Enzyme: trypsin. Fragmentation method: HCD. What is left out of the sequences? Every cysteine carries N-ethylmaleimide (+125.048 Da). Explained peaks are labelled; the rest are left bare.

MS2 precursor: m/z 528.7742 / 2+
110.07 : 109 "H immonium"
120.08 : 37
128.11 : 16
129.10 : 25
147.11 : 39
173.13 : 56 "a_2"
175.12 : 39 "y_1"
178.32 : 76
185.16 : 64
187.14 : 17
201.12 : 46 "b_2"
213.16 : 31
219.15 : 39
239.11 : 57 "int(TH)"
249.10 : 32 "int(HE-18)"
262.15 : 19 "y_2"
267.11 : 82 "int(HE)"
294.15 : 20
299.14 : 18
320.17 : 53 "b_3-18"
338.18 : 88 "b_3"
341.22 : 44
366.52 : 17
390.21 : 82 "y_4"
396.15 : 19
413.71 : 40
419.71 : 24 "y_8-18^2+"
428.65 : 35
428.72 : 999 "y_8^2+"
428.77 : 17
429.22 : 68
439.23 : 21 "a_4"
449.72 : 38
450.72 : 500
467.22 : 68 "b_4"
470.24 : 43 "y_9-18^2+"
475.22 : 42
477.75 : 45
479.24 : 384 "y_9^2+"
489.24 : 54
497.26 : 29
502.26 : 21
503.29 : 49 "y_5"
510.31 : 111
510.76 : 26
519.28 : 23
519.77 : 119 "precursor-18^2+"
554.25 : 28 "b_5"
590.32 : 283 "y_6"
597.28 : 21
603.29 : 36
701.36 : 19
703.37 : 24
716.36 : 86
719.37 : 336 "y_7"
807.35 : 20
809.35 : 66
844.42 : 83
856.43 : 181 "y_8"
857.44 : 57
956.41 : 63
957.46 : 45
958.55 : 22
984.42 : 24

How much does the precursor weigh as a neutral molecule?
It comes to 1055.534 Da, via (m/z − 1.00728) × 2.

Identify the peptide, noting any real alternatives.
{"VTHESLGASR": 0.99}

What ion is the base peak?
m/z 428.72 represents y_8^2+, namely the last 8 residues (HESLGASR), charge 2+.

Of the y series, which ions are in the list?
y1, y2, y4, y5, y6, y7, y8 and y9.

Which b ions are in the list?
b2, b3, b4 and b5.